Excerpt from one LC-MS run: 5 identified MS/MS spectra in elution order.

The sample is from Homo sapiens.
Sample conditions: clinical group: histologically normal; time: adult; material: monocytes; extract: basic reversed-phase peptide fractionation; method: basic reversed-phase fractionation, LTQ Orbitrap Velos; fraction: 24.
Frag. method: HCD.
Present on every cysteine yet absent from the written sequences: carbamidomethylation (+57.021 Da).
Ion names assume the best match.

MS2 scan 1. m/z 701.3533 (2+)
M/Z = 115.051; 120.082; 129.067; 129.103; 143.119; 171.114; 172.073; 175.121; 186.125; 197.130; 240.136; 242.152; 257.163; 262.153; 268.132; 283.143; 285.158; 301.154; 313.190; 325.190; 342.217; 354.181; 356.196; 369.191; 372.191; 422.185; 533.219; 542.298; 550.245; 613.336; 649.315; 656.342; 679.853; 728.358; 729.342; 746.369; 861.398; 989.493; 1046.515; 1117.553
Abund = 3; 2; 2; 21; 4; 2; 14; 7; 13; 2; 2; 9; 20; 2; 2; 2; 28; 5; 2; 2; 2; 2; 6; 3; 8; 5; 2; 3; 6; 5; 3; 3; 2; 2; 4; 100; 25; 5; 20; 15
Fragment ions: 175.121 y1 | 262.153 y2 | 422.185 y3 | 550.245 y4 | 649.315 y5 | 746.369 y6 | 861.398 y7 | 989.493 y8 | 1046.515 y9 | 1117.553 y10 | 115.051 b1 | 172.073 b2 | 285.158 b3 | 356.196 b4 | 656.342 b7 | 533.219 y4-NH3 | 728.358 y6-H2O | 729.342 y6-NH3 | 257.163 a3 | 129.067 AG internal | 143.119 GL-CO internal | 171.114 GL internal | 186.125 GK internal | 197.130 PV internal | 242.152 GLA internal | 301.154 GKD internal | 325.190 PVQ internal | 372.191 AGKD internal
Best hit: [Carbamyl]-AGLAGKDPVQCSR 99%
Error: +6.4 ppm; Source protein: Parkinson disease protein 7 (PARK7, Q99497)

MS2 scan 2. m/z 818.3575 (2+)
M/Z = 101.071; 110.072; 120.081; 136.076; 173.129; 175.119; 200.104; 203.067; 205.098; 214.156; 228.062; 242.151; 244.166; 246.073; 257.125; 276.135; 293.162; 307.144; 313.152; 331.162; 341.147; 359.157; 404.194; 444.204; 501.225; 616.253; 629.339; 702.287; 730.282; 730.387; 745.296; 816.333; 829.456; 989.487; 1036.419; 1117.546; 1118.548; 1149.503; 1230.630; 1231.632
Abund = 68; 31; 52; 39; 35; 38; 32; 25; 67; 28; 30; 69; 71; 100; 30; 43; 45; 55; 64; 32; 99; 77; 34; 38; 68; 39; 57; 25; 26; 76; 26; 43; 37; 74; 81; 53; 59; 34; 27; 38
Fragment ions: 307.144 y2 | 444.204 y3 | 501.225 y4 | 616.253 y5 | 745.296 y6 | 816.333 y7 | 1036.419 y9 | 1149.503 y10 | 246.073 b2 | 359.157 b3 | 228.062 b2-H2O | 341.147 b3-H2O | 331.162 a3 | 214.156 LQ-CO internal | 242.151 LQ internal | 101.071 immonium Q | 110.072 immonium H | 136.076 immonium Y
Best hit: [Carbamyl]-DSLQLGYAEDGHCK 99%
Error: +0.6 ppm; Source protein: Carnitine O-palmitoyltransferase 1, liver isoform (CPT1A, P50416)
Another precursor seems to contribute: FGAQLQCVTGPQATR, charge 2, m/z 817.41; its peaks: 175.119 y1 | 205.098 b2 | 276.135 b3 | 404.194 b4 | 629.339 y6 | 730.387 y7 | 829.456 y8 | 989.487 y9 | 1117.546 y10 | 1230.630 y11

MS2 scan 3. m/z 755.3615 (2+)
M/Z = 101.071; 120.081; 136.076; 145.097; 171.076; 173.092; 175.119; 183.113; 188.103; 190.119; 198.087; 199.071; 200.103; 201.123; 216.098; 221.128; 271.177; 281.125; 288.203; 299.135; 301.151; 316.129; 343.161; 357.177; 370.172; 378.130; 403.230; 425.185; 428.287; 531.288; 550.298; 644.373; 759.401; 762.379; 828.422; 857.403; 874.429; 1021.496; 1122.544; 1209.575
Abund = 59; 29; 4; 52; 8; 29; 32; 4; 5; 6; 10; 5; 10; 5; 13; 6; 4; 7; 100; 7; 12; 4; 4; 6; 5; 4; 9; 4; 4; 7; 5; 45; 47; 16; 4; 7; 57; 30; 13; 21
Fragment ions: 175.119 y1 | 288.203 y2 | 403.230 y3 | 531.288 y4 | 644.373 y5 | 759.401 y6 | 874.429 y7 | 1021.496 y8 | 1122.544 y9 | 1209.575 y10 | 173.092 b2 | 301.151 b3 | 271.177 y2-NH3 | 857.403 y7-NH3 | 370.172 b4-H2O | 145.097 a2 | 188.103 QS-CO internal | 198.087 QS-H2O internal | 200.103 AQ internal | 216.098 QS internal | 357.177 DLQ internal | 378.130 FN[Deamidated]D internal | 101.071 immonium Q | 120.081 immonium F
Best hit: TAQSTFN[Deamidated]DLQDLR 99%
Error: -1.5 ppm

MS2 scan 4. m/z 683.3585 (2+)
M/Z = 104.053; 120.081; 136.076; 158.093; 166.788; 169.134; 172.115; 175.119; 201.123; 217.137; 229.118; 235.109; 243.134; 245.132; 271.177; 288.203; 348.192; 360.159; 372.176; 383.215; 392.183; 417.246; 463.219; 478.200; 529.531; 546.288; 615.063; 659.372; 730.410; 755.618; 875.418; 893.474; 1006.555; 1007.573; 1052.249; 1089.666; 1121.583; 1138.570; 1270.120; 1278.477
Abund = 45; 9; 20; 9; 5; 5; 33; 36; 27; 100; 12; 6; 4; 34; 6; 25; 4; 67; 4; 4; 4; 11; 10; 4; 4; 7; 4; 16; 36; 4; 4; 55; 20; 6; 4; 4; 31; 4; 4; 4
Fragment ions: 175.119 y1 | 288.203 y2 | 417.246 y3 | 546.288 y4 | 659.372 y5 | 730.410 y6 | 893.474 y7 | 1006.555 y8 | 1121.583 y9 | 245.132 b2 | 360.159 b3 | 158.093 y1-NH3 | 271.177 y2-NH3 | 217.137 a2 | 201.123 LD-CO internal | 229.118 LD internal | 235.109 YA internal | 243.134 IE internal | 348.192 IYA internal | 372.176 IEE internal | 392.183 DIY internal | 463.219 DIYA internal | 104.053 immonium M | 136.076 immonium Y
Best hit: MLDIYAIEELR 99%
Error: +1.1 ppm; Source protein: Alanine--tRNA ligase, cytoplasmic (AARS1, P49588)

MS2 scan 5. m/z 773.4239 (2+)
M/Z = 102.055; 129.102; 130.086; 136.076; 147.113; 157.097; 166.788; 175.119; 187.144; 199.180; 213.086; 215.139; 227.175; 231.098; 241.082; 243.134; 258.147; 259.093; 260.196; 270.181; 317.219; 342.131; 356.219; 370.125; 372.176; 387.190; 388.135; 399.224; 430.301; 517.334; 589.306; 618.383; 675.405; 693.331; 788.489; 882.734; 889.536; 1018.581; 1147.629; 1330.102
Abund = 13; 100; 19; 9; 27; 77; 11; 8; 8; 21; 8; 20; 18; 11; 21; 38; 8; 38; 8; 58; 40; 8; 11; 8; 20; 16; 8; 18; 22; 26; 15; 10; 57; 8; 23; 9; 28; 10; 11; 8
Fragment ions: 147.113 y1 | 260.196 y2 | 317.219 y3 | 430.301 y4 | 517.334 y5 | 618.383 y6 | 675.405 y7 | 788.489 y8 | 889.536 y9 | 1018.581 y10 | 1147.629 y11 | 157.097 b1 | 270.181 b2 | 399.224 b3 | 130.086 y1-NH3 | 129.102 a1 | 187.144 TL-CO internal | 213.086 ET-H2O internal | 215.139 TL internal | 231.098 ET internal | 241.082 EE-H2O internal | 243.134 LE internal | 258.147 SLG internal | 259.093 EE internal | 370.125 EEE-H2O internal | 372.176 LEE internal | 388.135 EEE internal | 102.055 immonium E
Best hit: [Carbamyl]-LLEEETLGTSLGLK 99%
Error: +2.3 ppm; Source protein: Torsin-1A-interacting protein 1 (TOR1AIP1, Q5JTV8)